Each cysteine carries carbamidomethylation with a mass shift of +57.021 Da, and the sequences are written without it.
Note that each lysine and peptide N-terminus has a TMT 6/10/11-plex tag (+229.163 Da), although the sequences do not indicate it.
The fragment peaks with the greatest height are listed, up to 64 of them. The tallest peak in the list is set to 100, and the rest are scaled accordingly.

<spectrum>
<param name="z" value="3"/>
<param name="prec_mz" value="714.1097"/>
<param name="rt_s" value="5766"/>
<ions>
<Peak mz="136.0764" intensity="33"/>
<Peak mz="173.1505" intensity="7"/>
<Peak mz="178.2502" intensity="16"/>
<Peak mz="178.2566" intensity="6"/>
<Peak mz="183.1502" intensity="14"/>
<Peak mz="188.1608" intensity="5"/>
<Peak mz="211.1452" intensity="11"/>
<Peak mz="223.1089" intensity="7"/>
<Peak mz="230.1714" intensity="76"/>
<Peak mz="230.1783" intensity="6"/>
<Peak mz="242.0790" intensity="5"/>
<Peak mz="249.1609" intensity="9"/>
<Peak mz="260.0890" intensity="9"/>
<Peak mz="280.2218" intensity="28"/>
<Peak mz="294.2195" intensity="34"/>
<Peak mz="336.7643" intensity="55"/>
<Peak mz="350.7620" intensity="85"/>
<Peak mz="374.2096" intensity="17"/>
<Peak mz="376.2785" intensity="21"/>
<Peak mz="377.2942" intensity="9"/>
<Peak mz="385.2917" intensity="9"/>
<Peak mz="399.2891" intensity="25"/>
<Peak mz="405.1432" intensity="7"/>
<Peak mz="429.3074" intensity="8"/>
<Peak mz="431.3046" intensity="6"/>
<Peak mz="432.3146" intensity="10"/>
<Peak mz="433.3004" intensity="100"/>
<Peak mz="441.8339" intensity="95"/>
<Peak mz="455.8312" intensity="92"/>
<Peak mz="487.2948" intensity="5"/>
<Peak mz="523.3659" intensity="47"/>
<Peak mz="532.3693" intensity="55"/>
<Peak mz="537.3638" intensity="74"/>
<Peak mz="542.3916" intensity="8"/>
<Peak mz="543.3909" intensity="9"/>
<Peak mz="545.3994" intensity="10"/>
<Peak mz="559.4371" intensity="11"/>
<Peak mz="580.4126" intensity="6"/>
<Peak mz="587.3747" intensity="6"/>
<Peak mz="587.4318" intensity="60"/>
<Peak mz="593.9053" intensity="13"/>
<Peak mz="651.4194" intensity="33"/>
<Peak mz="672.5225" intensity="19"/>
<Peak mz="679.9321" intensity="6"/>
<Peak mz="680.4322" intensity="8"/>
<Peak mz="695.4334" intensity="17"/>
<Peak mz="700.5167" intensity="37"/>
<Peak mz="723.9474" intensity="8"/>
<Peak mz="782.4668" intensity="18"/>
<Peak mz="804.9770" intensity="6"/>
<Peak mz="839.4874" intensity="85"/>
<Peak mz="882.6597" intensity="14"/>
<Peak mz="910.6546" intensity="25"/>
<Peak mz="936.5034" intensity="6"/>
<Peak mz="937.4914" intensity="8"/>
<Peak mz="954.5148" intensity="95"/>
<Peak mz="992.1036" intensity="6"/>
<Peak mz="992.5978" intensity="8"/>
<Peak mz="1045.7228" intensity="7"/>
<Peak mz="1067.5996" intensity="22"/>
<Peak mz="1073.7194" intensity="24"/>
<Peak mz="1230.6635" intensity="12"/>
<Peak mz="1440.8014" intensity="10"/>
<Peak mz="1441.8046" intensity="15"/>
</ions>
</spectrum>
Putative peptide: KIPIYIN(+0.98)GSYVGK
Match probability: 0.99
Modifications: deamidation on N7
Monoisotopic mass: 2139.2912 Da
Backbone bonds with an ion: 12 of 12
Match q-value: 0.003
Source protein: PEGA domain-containing protein (Dhaf_4294, B8FUM9)
Residues: 99-111
Precursor neutral mass: 2139.307 Da
Fragment assignments: 136.0764 imm Y, 183.1502 int IP-CO, 211.1452 int IP, 230.1714 whole tag, 242.0790 int N(+0.98)GS-H2O, 260.0890 int N(+0.98)GS, 294.2195 b1++, 350.7620 b2++, 374.2096 int PIY, 376.2785 y1+, 399.2891 b3++, 433.3004 y2+, 455.8312 b4++, 487.2948 int IPIY, 532.3693 y3+, 537.3638 b5++, 559.4371 a1+, 587.4318 b1+, 593.9053 b6++, 651.4194 b7++, 672.5225 a2+, 679.9321 b8++, 680.4322 b8++ 13C, 695.4334 y4+, 700.5167 b2+, 782.4668 y5+, 804.9770 b10++, 839.4874 y6+, 882.6597 a4+, 910.6546 b4+, 936.5034 y7-H2O+, 937.4914 y7-NH3+, 954.5148 y7+, 1045.7228 a5+, 1067.5996 y8+, 1073.7194 b5+, 1230.6635 y9+, 1440.8014 y11+, 1441.8046 y11+ 13C

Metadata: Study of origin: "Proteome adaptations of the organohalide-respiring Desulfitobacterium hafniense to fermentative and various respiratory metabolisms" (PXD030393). The material is from Desulfitobacterium hafniense DCB-2. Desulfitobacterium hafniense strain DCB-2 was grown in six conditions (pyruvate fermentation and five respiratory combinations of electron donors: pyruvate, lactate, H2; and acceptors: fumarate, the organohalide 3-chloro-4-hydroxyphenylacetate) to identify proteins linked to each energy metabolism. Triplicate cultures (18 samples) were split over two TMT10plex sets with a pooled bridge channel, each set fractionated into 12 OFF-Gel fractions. Experimental condition: strain: DCB-2; material: cells; extract: OFF-Gel peptide fraction; fraction: 11. Protein digestion was performed with trypsin. Instrument and fragmentation method: Orbitrap Fusion Lumos, HCD.